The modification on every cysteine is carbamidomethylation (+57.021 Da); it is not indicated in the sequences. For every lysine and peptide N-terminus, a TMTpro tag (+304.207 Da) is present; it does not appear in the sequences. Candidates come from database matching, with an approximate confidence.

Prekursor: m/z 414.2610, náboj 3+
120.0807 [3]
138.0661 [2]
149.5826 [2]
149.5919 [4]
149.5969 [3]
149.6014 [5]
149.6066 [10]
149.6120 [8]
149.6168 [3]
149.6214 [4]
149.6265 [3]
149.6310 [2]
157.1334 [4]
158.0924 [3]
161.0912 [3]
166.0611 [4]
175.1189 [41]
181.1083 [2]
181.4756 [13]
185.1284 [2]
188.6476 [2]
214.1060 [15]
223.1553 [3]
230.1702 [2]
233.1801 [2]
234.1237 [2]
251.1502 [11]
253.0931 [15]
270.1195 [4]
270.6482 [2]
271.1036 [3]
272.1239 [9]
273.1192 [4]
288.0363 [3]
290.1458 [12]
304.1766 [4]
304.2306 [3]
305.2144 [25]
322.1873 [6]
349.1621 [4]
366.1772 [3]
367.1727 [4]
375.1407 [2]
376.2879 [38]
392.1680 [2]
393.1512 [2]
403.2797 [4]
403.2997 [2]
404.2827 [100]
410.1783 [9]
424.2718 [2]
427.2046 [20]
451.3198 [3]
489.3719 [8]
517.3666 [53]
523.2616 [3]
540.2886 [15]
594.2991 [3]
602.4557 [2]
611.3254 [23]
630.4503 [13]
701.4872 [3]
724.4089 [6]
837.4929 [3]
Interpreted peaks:
175.12  y1 +R
290.15  y2 +D
427.20  y3 +H
214.11  y3^2
540.29  y4 +L
270.65  y4^2
611.33  y5 +A
724.41  y6 +L
837.49  y7 +L
404.28  b1 +V
517.37  b2 +L
630.45  b3 +L
701.49  b4 +A
158.09  y1-NH3
273.12  y2-NH3
410.18  y3-NH3
523.26  y4-NH3
594.30  y5-NH3
376.29  a1
489.37  a2
602.46  a3
157.13  internal LA-CO
185.13  internal LA
223.16  internal LH-CO
251.15  internal LH
253.09  internal HD
322.19  internal ALH
366.18  internal LHD
305.21  tag ion
Peptide: VLLALHDR
How sure: almost certain, 99%
Molecular formula: C50[13C]7H98N14[15N]2O14 | Monoisotopic mass: 1239.7624 Da | Error: -1.0 ppm | Bond coverage: 7 of 7

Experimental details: Organisms in this study: Homo sapiens and Mus musculus. Experimental condition: run type: fraction series; material: hippocampus; tmt channels: wild type and Crbn knockout mice (4 each); fraction: 4. Peptides were generated by digestion with trypsin. Run on Orbitrap Eclipse, fragmented with HCD.